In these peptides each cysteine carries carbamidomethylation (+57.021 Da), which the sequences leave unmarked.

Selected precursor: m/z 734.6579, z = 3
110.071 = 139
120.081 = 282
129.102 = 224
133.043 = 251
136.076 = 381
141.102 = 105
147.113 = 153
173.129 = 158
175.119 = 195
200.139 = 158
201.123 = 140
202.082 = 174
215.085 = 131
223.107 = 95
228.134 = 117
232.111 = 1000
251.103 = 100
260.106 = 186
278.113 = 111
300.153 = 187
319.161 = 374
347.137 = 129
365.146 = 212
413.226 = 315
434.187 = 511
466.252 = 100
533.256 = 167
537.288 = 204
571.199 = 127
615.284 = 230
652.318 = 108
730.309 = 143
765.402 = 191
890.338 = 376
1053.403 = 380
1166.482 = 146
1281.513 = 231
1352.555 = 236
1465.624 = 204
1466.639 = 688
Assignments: 110.071 [Imm-H], 133.043 [a1], 136.076 [Imm-Y], 175.119 [y1], 200.139 [internal-NI-CO], 223.107 [internal-SY-CO], 228.134 [internal-NI], 232.111 [a2], 251.103 [internal-SY], 260.106 [b2], 278.113 [internal-YN], 300.153 [internal-LAD], 347.137 [b3], 365.146 [internal-SYN], 413.226 [y3], 615.284 [y5], 730.309 [y6], 890.338 [y7], 1053.403 [y8], 1166.482 [y9], 1281.513 [y10], 1352.555 [y11], 1465.624 [y12]
Leading candidate: CVSYNILADLYCDSDHTR
Est. probability: 99%
Formula: C92H140N26O33S2; Calculated monoisotopic mass: 2200.9518 Da; Precursor error: +0.1 ppm; Share of listed intensity explained: 59%; Bonds covered: 12 of 17; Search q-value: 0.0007; Neutral mass: 2200.952 Da; Stretches of unproven order: C1-V2, Y4-I6, S14-D15, H16-T17

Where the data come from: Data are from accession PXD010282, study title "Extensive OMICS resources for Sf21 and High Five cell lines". Species in the dataset: Spodoptera frugiperda and Trichoplusia ni. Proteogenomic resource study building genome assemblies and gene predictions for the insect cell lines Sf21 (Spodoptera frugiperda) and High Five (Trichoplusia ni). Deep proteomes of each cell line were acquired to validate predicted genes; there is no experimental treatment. Protein cleavage by trypsin. Fragment peaks have been charge-reduced to 1+ wherever their charge could be determined.